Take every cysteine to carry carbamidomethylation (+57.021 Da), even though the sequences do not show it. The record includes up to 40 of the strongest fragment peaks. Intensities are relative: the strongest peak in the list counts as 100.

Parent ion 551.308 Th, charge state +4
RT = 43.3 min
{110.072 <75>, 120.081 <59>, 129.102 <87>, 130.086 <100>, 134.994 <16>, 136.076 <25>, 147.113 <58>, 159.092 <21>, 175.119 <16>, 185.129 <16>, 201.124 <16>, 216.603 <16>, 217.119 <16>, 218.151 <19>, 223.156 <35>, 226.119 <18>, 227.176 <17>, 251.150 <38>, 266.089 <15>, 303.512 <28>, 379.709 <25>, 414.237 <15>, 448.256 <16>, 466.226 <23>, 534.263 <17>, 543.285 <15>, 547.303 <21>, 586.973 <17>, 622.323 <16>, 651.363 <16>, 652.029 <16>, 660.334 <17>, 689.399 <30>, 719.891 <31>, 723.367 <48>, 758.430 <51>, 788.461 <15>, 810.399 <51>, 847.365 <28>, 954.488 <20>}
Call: HIVTANKDLMALHGQEILAK
Reliability: 90%
PTMs: none; Formula: C97H164N28O28S; Explained intensity: 46%; Backbone bonds with an ion: 6 of 19; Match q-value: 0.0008
Marked peaks: 147.113 y1+, 218.151 y2+, 448.256 y8++, 719.891 y13++, 651.363 y18+++, 251.150 b2+, 586.973 b16+++, 129.102 y1-H2O+, 130.086 y1-NH3+, 201.124 y2-NH3+, 223.156 a2+, 185.129 int. AL, 227.176 int. IL, 110.072 immonium H

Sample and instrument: The analysed material came from Cohnella sp. Sample conditions: strain: 56 VKM B-36720; genome: JAZDQE000000000; material: culture supernatant (secretome); extract: in-gel tryptic digest. For digestion, trypsin was used. The instrument was Q Exactive HF, and the fragmentation method was HCD.